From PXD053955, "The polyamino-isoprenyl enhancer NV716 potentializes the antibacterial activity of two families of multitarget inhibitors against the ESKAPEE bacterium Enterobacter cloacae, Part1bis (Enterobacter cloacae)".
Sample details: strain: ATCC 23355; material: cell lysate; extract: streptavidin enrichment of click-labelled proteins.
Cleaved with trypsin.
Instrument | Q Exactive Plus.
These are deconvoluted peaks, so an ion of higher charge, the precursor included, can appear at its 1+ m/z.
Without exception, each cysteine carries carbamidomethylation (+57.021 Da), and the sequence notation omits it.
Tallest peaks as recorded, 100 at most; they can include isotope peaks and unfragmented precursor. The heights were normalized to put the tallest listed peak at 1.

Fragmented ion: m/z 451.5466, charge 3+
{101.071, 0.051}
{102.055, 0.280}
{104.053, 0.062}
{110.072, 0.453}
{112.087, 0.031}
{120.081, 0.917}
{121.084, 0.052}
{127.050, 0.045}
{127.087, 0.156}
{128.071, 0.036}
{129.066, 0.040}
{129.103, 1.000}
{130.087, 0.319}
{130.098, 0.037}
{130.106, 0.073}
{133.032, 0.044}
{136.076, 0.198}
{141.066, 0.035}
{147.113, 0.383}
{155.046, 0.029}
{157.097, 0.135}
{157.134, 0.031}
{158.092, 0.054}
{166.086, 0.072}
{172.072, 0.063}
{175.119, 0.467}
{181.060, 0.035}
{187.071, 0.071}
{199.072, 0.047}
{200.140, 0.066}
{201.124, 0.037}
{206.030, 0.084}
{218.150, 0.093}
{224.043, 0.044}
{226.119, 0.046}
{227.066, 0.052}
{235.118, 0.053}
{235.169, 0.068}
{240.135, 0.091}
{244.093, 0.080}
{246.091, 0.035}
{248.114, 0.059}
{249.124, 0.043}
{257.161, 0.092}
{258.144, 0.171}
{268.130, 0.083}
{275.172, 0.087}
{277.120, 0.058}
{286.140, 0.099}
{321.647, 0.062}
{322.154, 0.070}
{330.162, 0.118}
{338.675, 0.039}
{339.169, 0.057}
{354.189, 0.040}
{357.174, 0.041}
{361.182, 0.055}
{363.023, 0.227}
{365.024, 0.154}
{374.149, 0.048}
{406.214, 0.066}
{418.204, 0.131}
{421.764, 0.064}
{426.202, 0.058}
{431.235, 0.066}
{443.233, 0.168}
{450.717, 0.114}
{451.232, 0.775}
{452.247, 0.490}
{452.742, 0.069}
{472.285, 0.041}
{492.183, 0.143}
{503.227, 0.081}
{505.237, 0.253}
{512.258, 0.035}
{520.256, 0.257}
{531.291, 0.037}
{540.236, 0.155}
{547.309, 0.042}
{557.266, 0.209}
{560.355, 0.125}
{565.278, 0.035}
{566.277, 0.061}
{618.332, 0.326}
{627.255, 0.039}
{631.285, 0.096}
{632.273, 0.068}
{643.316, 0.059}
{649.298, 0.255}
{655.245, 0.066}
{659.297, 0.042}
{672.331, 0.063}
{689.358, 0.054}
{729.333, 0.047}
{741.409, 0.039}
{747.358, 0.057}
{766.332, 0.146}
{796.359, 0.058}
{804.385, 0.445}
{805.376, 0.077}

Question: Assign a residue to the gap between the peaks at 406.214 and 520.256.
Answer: Taking the difference yields 114.042, in agreement with asparagine (N), residue mass 114.043.

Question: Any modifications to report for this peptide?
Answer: None to report.

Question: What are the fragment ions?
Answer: y1 +K (147.113), y2 +Q (275.172), y3 +M (406.214), y4 +N (520.256), y5 +E (649.298), b2 +AK (200.140), b5 +DQN (557.266), y1-H2O (129.103), y1-NH3 (130.087), y2-H2O (257.161), y2-NH3 (258.144), y4-NH3 (503.227), y5-H2O (631.285), y5-NH3 (632.273), b4-NH3 (426.202), internal NMQ (374.149), imm Q (101.071), imm E (102.055), imm M (104.053), imm F (120.081), imm F isotope (121.084), y1-H2O isotope (130.106)

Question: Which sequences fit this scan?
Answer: AKDQNFENMQK (confidence 0.99)